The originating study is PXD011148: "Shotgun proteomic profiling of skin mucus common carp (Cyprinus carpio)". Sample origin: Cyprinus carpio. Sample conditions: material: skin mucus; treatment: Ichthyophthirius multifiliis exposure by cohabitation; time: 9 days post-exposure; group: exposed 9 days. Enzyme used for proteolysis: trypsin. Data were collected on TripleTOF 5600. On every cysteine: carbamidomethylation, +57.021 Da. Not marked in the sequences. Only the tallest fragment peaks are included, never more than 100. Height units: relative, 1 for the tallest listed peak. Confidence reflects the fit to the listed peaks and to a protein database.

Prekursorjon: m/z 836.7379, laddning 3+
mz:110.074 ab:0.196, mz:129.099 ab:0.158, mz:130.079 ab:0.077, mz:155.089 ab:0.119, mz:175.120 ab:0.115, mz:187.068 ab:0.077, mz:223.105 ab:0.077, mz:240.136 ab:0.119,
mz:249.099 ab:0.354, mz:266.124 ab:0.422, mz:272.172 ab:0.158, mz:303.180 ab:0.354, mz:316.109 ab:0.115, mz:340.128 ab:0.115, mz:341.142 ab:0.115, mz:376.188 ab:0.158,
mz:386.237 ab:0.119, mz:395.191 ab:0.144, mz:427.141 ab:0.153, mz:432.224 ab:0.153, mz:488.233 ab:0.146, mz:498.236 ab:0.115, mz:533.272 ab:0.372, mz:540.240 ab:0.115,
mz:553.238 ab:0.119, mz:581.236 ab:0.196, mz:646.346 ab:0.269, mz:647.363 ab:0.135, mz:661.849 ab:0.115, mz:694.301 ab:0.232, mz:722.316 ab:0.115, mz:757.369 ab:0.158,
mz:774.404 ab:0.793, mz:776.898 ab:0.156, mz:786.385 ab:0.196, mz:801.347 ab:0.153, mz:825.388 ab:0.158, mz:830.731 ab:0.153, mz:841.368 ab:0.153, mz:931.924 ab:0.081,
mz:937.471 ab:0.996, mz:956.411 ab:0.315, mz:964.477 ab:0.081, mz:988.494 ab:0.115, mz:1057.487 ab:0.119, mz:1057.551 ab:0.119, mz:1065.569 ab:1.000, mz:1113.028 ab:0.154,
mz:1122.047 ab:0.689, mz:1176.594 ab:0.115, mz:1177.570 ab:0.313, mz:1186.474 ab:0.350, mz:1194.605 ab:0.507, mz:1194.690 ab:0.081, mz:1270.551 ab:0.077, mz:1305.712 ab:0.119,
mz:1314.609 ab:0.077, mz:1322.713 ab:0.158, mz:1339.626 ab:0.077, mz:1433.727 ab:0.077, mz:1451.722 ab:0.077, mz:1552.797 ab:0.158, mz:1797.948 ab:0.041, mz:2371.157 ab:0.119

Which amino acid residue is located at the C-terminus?
Arginine, i.e. R.

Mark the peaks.
1065.57 (y8), 937.47 (y7), 774.40 (y6), 1122.05 (y18²⁺), 1194.61 (y9), 266.12 (b2), 533.27 (y4), 249.10 (b2-NH3), 303.18 (y2), 956.41 (b8), 1177.57 (y9-NH3), 646.35 (y5), 110.07 (imm H), 581.24 (b5), 786.39 (b13²⁺), 376.19 (int(IFD)), 1322.71 (y10), 1552.80 (y12), 776.90 (y12²⁺), 1113.03 (y18-H2O²⁺), 432.22 (y3), 830.73 (parent-H2O³⁺), 841.37 (b7), 488.23 (int(TEKE)), 386.24 (int(KEK)), 553.24 (a5), 2371.16 (y19), 175.12 (y1), 661.85 (y10²⁺), 722.32 (b12²⁺), 1176.59 (y9-H2O), 964.48 (y15²⁺), 931.92 (b15²⁺), 1314.61 (b11), 1433.73 (y11-H2O), 1451.72 (y11)

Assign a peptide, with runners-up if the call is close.
HQEGEIFDTEKEKYQLTEQR
Confidence: 0.99

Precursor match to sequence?
The deviation from the calculated m/z of 836.7382 is -0.4 ppm.

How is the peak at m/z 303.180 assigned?
m/z 303.180 = y2; the last 2 residues (QR), charge 1+.

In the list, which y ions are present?
y1, y2, y3, y4, y5, y6, y7, y8, y9, y10, y11, y12, y15, y18 and y19.

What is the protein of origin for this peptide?
Large ribosomal subunit protein eL6 (A0A8C1YHV9), residues 226 to 245 (shared; other genes: 10).